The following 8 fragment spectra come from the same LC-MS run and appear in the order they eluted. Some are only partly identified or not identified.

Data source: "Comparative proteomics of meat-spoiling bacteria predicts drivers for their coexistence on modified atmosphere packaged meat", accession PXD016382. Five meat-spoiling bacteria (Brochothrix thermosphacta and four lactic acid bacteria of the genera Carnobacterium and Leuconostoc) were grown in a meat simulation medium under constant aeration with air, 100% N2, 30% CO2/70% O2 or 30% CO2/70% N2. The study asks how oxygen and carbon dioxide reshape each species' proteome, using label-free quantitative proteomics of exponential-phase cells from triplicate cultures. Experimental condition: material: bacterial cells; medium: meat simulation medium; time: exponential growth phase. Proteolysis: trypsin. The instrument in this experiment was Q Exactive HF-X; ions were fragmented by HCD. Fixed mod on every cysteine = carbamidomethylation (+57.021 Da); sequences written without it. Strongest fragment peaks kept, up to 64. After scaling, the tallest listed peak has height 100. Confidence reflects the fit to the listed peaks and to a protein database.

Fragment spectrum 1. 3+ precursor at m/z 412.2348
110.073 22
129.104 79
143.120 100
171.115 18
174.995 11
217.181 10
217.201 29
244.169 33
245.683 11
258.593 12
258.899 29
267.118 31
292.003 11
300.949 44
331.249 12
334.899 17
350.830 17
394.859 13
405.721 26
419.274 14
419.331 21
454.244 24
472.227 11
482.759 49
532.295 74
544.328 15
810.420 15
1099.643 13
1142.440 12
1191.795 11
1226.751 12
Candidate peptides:
1. GIVGPHEGSKPR as its M+1 isotope (0.90)
Fragment annotation:
m/z 143.120: a2
m/z 532.295: y10^2
m/z 482.759: y9^2
m/z 405.721: y7^2
m/z 454.244: y8^2
m/z 110.073: imm H
m/z 171.115: b2
m/z 544.328: y5
m/z 810.420: y7

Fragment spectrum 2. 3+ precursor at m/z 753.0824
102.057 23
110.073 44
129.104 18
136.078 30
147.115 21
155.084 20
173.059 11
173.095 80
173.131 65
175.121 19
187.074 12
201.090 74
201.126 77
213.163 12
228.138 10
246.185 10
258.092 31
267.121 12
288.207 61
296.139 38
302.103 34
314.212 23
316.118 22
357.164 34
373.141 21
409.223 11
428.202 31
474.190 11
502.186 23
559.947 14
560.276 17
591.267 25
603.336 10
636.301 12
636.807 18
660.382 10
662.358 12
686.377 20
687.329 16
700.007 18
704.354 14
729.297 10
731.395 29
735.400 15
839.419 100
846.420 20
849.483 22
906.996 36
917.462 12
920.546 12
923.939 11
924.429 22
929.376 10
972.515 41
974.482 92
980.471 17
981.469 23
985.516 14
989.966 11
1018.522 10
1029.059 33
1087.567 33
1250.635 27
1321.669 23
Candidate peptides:
1. TVIMN(deam)GRKPLQGAEVSATDLR (0.90)
Fragment annotation:
m/z 201.126: b2
m/z 173.131: a2
m/z 288.207: y2
m/z 972.515: y18^2
m/z 906.996: y17^2
m/z 1029.059: y19^2
m/z 314.212: b3
m/z 102.057: imm E
m/z 849.483: y16^2
m/z 686.377: y19^3
m/z 175.121: y1
m/z 560.276: b5
m/z 985.516: b19^2
m/z 662.358: y6
m/z 1018.522: y10

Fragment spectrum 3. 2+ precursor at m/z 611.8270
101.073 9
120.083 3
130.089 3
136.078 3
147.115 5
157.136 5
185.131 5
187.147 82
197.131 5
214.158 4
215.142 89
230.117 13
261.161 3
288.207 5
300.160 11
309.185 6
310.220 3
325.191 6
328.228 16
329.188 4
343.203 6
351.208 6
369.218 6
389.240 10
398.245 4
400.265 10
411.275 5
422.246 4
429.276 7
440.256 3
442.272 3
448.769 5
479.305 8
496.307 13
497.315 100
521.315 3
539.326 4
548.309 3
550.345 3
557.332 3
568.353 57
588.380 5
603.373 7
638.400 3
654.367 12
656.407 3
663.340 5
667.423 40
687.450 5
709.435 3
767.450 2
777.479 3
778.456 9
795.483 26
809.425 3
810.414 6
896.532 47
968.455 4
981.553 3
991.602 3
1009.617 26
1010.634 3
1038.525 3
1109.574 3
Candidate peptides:
1. IADLFN(deam)TSVNK (0.80)
2. other (0.20)
Fragment annotation:
m/z 300.160: b3
m/z 810.414: y7
m/z 343.203: y3-NH3
m/z 147.115: y1
m/z 157.136: a2
m/z 185.131: b2
m/z 663.340: y6
m/z 1038.525: y9
m/z 120.083: imm F
m/z 261.161: y2
m/z 548.309: y5
m/z 130.089: y1-NH3

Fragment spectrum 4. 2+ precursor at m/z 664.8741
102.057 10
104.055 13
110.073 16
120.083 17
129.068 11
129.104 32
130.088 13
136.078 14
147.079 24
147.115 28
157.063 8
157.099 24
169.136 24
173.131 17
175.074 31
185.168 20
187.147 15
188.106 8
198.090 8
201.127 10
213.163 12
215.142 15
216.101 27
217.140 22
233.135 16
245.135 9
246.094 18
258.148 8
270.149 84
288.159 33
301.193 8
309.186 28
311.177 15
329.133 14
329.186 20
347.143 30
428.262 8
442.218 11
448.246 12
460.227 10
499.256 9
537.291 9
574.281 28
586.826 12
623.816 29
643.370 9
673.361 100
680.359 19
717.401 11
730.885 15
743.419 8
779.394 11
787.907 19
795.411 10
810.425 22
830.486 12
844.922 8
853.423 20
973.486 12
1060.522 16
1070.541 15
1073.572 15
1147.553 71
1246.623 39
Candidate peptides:
1. (carb)-LVNELAQENKK (0.40)
2. other (0.60)
Fragment annotation:
m/z 129.104: a1
m/z 147.115: y1
m/z 157.099: b1
m/z 1073.572: y9
m/z 130.088: y1-NH3
m/z 830.486: y7
m/z 586.826: y10^2
m/z 717.401: y6
m/z 102.057: imm E
m/z 499.256: b4
m/z 537.291: y9^2

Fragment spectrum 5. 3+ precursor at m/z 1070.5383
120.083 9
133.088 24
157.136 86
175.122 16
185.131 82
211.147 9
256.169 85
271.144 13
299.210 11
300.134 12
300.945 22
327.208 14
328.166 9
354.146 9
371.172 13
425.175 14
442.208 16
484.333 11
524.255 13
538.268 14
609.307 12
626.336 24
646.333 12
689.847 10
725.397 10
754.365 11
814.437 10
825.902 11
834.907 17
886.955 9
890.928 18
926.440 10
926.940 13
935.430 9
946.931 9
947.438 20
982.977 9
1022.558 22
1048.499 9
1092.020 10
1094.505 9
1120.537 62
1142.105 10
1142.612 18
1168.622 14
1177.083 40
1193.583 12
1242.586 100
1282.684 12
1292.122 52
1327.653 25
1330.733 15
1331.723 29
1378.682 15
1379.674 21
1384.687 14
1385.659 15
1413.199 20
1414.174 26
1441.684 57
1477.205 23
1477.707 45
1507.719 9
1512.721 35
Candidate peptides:
1. AIAAGGNAVMLGSMLAGTDESPGDTEIYQGRR as its M+1 isotope (0.99)
Fragment annotation:
m/z 1242.586: y23^2
m/z 157.136: a2
m/z 256.169: b3
m/z 185.131: b2
m/z 1120.537: y21^2
m/z 1441.684: y28^2
m/z 1292.122: y24^2
m/z 1477.707: y29^2 iso1
m/z 1177.083: y22^2
m/z 1512.721: y30^2
m/z 1327.653: y25^2
m/z 626.336: b8
m/z 1477.205: y29^2
m/z 1022.558: y8
m/z 1379.674: y12 iso1
m/z 1413.199: y27^2
m/z 890.928: y16^2
m/z 175.122: y1
m/z 1378.682: y12
m/z 327.208: b4
m/z 538.268: b7-NH3
m/z 1384.687: y26^2
m/z 926.940: y17^2 iso1
m/z 609.307: b8-NH3
m/z 300.134: internal AGGN
m/z 646.333: y11^2
m/z 754.365: y13^2
m/z 299.210: a4
m/z 1092.020: y20^2
m/z 689.847: y12^2
m/z 926.440: y17^2
m/z 725.397: b9
m/z 982.977: y18^2
m/z 1048.499: y19^2
m/z 1507.719: y13

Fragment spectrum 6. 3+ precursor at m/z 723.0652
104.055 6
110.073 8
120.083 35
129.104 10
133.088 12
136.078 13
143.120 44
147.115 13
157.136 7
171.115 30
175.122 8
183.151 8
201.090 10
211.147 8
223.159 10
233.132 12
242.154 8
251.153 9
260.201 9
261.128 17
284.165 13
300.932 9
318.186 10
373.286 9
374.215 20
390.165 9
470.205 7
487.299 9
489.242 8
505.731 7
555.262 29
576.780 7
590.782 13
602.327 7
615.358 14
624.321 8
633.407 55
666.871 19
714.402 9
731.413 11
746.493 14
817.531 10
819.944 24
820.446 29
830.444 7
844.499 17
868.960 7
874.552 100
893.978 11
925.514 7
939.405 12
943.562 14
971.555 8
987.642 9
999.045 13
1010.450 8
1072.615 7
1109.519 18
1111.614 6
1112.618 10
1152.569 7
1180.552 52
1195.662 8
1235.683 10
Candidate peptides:
1. AVFLSHGH(ox)EDAIGALPYLLK (0.35)
2. AVFLSH(ox)GHEDAIGALPYLLK (0.35)
3. other (0.30)
Fragment annotation (top candidate):
m/z 874.552: y8
m/z 633.407: y5
m/z 1180.552: b11
m/z 143.120: a2
m/z 120.083: imm F
m/z 171.115: b2
m/z 555.262: b10^2
m/z 374.215: internal LPY
m/z 1109.519: b10
m/z 261.128: internal PY
m/z 746.493: y6
m/z 999.045: y18^2
m/z 147.115: y1
m/z 136.078: imm Y
m/z 590.782: b11^2
m/z 233.132: internal PY-CO
m/z 817.531: y7
m/z 318.186: b3
m/z 129.104: y1-H2O
m/z 260.201: y2
m/z 487.299: internal LPYL
m/z 373.286: y3
m/z 987.642: y9
m/z 110.073: imm H
m/z 211.147: internal LP
m/z 183.151: internal LP-CO
m/z 242.154: internal AIG
m/z 925.514: y17^2
m/z 868.960: y16^2

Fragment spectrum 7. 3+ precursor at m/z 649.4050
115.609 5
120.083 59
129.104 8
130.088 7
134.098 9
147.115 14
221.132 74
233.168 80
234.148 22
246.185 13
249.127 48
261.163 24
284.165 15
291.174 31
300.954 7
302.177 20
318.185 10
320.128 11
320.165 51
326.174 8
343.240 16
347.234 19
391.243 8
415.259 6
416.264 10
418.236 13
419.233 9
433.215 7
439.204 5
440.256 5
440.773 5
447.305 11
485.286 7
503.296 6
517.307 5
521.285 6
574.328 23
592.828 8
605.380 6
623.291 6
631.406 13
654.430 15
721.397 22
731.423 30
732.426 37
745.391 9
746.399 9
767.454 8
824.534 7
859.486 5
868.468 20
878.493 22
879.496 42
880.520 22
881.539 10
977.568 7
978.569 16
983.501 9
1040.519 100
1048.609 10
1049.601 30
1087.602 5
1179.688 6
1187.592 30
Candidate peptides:
1. VRPETLALLEGIPTIPVK (0.90)
Fragment annotation:
m/z 120.083: b2-NH3^2
m/z 343.240: y3
m/z 654.430: y6
m/z 147.115: y1
m/z 246.185: y2
m/z 129.104: y1-H2O
m/z 767.454: b7
m/z 824.534: y8
m/z 130.088: y1-NH3
m/z 1179.688: b11
m/z 440.773: b8^2

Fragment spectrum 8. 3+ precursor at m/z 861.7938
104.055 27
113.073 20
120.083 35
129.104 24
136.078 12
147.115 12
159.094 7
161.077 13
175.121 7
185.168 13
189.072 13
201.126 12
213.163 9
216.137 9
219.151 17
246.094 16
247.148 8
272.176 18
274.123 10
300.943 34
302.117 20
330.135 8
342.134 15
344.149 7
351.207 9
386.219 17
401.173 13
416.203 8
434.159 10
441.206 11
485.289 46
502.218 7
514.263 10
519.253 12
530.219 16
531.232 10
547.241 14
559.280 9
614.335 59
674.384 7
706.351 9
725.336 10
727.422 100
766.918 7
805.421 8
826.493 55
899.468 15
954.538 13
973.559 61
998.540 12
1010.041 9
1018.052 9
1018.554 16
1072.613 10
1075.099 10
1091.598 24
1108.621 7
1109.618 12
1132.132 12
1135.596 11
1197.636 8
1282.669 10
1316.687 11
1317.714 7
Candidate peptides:
1. GMMNIQYVISKDEVFVIEVNPR as its M+2 isotope (0.50)
2. GMMNIQ(deam)YVISKDEVFVIEVNPR as its M+1 isotope (0.45)
Fragment annotation (top candidate):
m/z 727.422: y6
m/z 973.559: y8
m/z 614.335: y5
m/z 826.493: y7
m/z 485.289: y4
m/z 120.083: imm F
m/z 104.055: imm M
m/z 272.176: y2
m/z 219.151: internal VF-CO
m/z 386.219: y3
m/z 246.094: internal MN
m/z 530.219: b5-NH3
m/z 1018.554: y17^2 iso1
m/z 547.241: b5
m/z 185.168: internal VI-CO
m/z 189.072: b2
m/z 161.077: a2
m/z 201.126: internal IS
m/z 136.078: imm Y
m/z 1316.687: y11
m/z 434.159: b4
m/z 216.137: internal SK
m/z 1018.052: y17^2
m/z 213.163: internal VI
m/z 247.148: internal VF
m/z 175.121: y1
m/z 344.149: internal DEV